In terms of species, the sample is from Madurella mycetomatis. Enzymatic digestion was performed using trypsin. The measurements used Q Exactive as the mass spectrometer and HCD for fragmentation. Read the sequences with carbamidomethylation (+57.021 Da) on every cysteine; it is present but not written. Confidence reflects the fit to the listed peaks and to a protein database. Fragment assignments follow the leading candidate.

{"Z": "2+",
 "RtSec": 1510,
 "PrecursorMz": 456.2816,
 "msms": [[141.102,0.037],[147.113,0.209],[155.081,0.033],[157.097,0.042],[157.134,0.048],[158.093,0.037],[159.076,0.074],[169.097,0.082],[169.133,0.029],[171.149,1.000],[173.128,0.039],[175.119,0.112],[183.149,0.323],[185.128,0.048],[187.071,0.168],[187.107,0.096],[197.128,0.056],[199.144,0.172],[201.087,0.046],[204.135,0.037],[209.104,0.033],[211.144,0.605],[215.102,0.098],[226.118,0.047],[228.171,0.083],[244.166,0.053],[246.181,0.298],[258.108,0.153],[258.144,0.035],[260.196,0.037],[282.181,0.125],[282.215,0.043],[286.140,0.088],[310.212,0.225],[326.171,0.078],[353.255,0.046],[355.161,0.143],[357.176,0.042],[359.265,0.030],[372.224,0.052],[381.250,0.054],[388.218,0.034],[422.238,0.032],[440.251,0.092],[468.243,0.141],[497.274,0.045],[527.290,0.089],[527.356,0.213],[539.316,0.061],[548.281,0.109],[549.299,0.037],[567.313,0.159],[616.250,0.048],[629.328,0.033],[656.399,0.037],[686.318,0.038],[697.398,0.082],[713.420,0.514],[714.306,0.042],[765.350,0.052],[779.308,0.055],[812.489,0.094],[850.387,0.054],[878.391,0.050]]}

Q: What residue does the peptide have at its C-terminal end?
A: Lysine (K)

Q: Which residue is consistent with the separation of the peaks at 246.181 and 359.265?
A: The step is 113.084; leucine or isoleucine (L/I) has residue mass 113.084 and matches it.

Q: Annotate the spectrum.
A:
147.11  y(1)
246.18  y(2)
359.27  y(3)
527.36  y(5)
656.40  y(6)
713.42  y(7)
812.49  y(8)
199.14  b(2)
171.15  a(2)
228.17  a(3)
258.11  int(GEA)
282.18  int(APL)
286.14  int(VGE)
310.21  int(PLV)
355.16  int(GEAP)
357.18  int(VGEA)
381.25  int(APLV)

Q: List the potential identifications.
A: VVGEAPLVK (confident)

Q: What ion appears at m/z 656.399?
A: m/z 656.399, ion y(6), the last 6 residues (EAPLVK), charge 1+.

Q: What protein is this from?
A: Protein arg-6, mitochondrial (MMYC01_207292, A0A175VYM0), residues 813 to 821.